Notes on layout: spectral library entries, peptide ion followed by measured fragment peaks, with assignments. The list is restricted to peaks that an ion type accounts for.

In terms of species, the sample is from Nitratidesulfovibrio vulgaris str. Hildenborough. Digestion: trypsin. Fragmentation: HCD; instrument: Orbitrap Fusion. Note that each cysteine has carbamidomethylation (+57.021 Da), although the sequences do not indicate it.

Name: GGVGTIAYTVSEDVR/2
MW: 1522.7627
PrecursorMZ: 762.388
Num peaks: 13
175.120 106 y1
274.188 437 y2
354.179 216 b5-H2O
372.190 66 b5
467.264 252 b6-H2O
538.299 75 b7-H2O
605.295 148 y5
704.361 108 y6
805.410 442 y7
968.474 821 y8
1039.507 999 y9
1152.593 261 y10
1253.634 187 y11
ID confidence: very high, 99%

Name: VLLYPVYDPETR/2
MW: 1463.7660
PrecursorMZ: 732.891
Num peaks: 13
136.076 79 Imm-Y
185.166 185 a2
213.161 570 b2
276.168 88 y2
326.245 286 b3
488.742 150 y8++
502.264 375 y4
570.274 39 y9++
780.359 172 y6
879.427 81 y7
976.478 999 y8
1139.539 132 y9
1252.625 87 y10
ID confidence: very high, 99%

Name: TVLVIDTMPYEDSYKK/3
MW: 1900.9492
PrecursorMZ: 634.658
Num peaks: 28
104.053 45 Imm-M
129.103 126 y1-H2O
136.076 28 Imm-Y
147.113 38 y1
173.129 999 a2
185.166 344 int VL-CO
201.124 476 b2
213.160 242 int VL
217.083 34 int DT
229.119 100 int ID
296.198 31 b3-H2O
312.156 28 y5-NH3++
314.209 178 b3
328.189 28 int VID
330.167 217 int IDT
413.277 33 b4
505.197 29 int PYED
515.250 115 y8++
525.307 84 y4
640.336 73 y5
755.292 42 int PYEDSY
769.377 78 y6
851.425 25 y14++
932.439 67 y7
1029.494 740 y8
1160.543 110 y9
1261.586 91 y10
1376.605 33 y11
ID confidence: very high, 99%

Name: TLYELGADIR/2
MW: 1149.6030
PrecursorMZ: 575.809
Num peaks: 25
102.055 10 Imm-E
136.076 302 Imm-Y
175.120 95 y1
187.145 966 a2
215.140 380 b2
249.161 36 int LY-CO
265.120 144 int YE-CO
277.156 23 int LY
288.204 646 y2
293.115 226 int YE
357.179 27 int LGAD
360.194 10 b3-H2O
378.204 79 b3
386.206 11 y3-NH3
403.233 26 y3
406.199 42 int LYE
474.271 35 y4
489.239 12 b4-H2O
507.249 52 b4
531.291 418 y5
644.376 554 y6
755.404 49 y7-H2O
773.419 426 y7
936.483 999 y8
1049.569 29 y9
ID confidence: very high, 99%